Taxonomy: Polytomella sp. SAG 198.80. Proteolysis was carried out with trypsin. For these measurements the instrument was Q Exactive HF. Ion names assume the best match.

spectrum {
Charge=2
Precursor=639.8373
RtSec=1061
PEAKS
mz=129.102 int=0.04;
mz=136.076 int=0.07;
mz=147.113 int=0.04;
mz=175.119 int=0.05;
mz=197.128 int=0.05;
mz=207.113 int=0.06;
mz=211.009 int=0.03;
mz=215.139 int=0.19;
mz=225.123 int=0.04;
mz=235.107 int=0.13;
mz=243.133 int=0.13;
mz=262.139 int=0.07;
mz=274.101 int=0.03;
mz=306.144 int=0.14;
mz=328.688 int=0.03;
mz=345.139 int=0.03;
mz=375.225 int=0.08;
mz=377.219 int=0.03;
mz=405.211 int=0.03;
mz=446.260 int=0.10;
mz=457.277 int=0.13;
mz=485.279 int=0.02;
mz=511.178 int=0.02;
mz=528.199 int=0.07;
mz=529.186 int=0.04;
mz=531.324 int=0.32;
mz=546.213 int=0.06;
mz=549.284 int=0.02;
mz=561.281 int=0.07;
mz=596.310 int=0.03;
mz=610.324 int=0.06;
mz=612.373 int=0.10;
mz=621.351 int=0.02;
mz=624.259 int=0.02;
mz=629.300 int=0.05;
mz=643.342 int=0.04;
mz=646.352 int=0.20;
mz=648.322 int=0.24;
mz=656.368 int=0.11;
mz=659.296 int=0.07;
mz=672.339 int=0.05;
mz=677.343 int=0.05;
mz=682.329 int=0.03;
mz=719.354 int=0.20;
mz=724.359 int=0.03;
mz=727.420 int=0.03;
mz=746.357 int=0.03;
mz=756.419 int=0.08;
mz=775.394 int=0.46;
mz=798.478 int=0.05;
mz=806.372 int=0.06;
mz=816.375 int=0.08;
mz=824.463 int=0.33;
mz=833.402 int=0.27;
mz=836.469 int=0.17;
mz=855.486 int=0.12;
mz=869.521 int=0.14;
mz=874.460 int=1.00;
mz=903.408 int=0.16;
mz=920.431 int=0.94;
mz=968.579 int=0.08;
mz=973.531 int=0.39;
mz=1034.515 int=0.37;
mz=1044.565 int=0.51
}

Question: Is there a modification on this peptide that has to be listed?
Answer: No, none.

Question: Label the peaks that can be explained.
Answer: 136.076 Y immonium, 175.119 y1, 207.113 a2, 235.107 b2, 306.144 b3, 377.219 a4, 405.211 b4, 457.277 y4-NH3, 531.324 y5, 646.352 y6, 775.394 y7, 874.460 y8, 973.531 y9, 1044.565 y10

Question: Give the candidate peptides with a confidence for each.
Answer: YAAVVEDGVVTR
Estimated probability: 99%
Not ruled out: nothing close

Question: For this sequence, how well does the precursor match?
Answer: Calculation gives m/z 639.8381, hence an error of -1.2 ppm.

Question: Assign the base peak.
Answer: The ion at m/z 874.460 is y8, corresponding to the last 8 residues (VEDGVVTR), charge 1+.

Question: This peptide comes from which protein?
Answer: Glutaredoxin-dependent peroxiredoxin (PPAR00522_LOCUS7270, A0A7S0YDU1, Polytomella parva), residues 143 to 154; it is shared, with other genes numbering 1.